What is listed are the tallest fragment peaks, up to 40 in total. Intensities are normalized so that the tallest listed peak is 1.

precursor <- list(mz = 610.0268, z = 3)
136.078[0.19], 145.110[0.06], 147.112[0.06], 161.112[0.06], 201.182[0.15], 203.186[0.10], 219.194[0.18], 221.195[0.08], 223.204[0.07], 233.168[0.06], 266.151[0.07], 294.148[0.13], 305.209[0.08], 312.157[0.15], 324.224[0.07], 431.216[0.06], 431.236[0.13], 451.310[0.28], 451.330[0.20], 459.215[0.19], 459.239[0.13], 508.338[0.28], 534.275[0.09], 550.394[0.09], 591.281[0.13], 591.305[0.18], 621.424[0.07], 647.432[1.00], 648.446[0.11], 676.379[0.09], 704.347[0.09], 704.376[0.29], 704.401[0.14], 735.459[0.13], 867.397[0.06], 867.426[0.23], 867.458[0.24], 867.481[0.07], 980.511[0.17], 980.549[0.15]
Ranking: {"[iTRAQ8plex]-NDGIYIINLGK[iTRAQ8plex]": "99%"}
Chemical formula: C69[13C]14H138N20[15N]2O23
Theoretical neutral mass: 1827.0716 Da
Precursor error: -7.1 ppm
Bond coverage: 9 of 10
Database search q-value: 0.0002
Residues whose order the peaks leave open: N1-D2
Ions assigned: 704.376 b4 | 451.310 y1 | 508.338 y2 | 867.458 b5 | 136.078 immonium Y | 591.305 b3 | 980.549 b6 | 735.459 y4 | 534.275 b2 | 305.209 tag ion | 621.424 y3

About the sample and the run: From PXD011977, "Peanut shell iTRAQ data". This sample is of Arachis hypogaea origin. Conditions of this sample: run type: fraction series; material: shell; extract: high-pH reversed-phase peptide fraction; itraq channels: mixed treatment conditions. Proteins were proteolysed with trypsin. Which instrument? TripleTOF 5600.